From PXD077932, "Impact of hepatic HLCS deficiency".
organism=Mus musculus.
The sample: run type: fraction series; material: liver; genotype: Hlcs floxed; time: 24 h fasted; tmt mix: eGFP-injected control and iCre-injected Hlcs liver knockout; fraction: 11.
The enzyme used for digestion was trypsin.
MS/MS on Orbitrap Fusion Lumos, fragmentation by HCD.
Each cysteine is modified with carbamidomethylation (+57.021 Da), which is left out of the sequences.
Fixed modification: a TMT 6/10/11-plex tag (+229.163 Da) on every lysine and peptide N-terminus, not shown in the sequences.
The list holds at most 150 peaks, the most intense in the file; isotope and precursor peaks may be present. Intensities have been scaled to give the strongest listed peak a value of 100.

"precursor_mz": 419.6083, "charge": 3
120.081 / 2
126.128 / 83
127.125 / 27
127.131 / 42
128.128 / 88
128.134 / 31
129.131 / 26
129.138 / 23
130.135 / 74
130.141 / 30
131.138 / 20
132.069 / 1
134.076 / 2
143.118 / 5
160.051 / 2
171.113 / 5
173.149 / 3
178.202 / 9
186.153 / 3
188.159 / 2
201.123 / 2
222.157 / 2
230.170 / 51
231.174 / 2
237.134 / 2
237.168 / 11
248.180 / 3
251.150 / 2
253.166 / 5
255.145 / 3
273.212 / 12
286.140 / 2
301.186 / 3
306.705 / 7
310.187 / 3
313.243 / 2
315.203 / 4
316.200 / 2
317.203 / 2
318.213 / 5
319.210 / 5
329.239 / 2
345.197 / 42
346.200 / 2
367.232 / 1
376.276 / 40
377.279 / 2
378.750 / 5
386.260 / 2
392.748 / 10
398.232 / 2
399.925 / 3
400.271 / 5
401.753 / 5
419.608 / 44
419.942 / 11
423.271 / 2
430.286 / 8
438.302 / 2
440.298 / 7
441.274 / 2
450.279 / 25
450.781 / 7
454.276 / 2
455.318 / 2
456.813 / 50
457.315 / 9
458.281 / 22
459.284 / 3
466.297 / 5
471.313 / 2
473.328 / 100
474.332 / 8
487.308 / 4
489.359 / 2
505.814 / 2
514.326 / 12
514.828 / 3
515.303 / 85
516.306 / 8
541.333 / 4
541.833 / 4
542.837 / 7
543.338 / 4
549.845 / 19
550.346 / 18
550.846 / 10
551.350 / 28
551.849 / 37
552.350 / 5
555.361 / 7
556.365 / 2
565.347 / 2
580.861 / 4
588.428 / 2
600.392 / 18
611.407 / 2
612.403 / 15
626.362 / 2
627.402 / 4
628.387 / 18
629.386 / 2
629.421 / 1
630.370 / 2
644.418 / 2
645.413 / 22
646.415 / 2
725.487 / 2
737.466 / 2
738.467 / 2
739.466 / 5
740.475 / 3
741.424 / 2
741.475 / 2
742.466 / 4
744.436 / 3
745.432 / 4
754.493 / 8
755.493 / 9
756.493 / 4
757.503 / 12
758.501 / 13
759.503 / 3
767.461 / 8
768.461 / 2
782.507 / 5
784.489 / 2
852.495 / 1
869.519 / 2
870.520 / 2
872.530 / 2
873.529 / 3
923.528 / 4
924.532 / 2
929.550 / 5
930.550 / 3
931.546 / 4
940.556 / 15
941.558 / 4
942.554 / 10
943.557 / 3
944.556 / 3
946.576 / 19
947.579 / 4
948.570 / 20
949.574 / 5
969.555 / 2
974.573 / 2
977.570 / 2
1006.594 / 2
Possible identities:
1. DLGLRPK, 99%
Modifications: only the fixed ones; Mass error: +1.0 ppm; Explained intensity: 66%; Bond coverage: 6 of 6; Protein match: Carboxypeptidase Q (Cpq, Q9WVJ3); Species: Mus musculus; Observed mass: 1255.803 Da
Interpreted peaks: 376.276 (y1), 473.328 (y2), 237.168 (y2++), 400.271 (y5++), 456.813 (y6++), 345.197 (b1), 458.281 (b2), 515.303 (b3), 628.387 (b4), 784.489 (b5), 392.748 (b5++), 441.274 (b6++), 455.318 (y2-H2O), 612.403 (y3-NH3), 306.705 (y3-NH3++), 725.487 (y4-NH3), 782.507 (y5-NH3), 767.461 (b5-NH3), 430.286 (a2), 487.308 (a3), 600.392 (a4), 756.493 (a5), 419.608 (prec+++), 143.118 (internal-LG-CO), 171.113 (internal-LG), 440.298 (internal-LGLR), 230.170 (whole tag), 126.128 (reporter), 127.125 (reporter), 127.131 (reporter), 128.128 (reporter), 128.134 (reporter), 129.131 (reporter), 129.138 (reporter), 130.135 (reporter), 130.141 (reporter), 131.138 (reporter), 231.174 (whole tag M+1), 346.200 (b1 M+1), 377.279 (y1 M+1), 419.942 (prec+++ M+1), 457.315 (y6++ M+1), 459.284 (b2 M+1), 474.332 (y2 M+1), 516.306 (b3 M+1), 629.386 (b4 M+1), 768.461 (b5-NH3 M+1)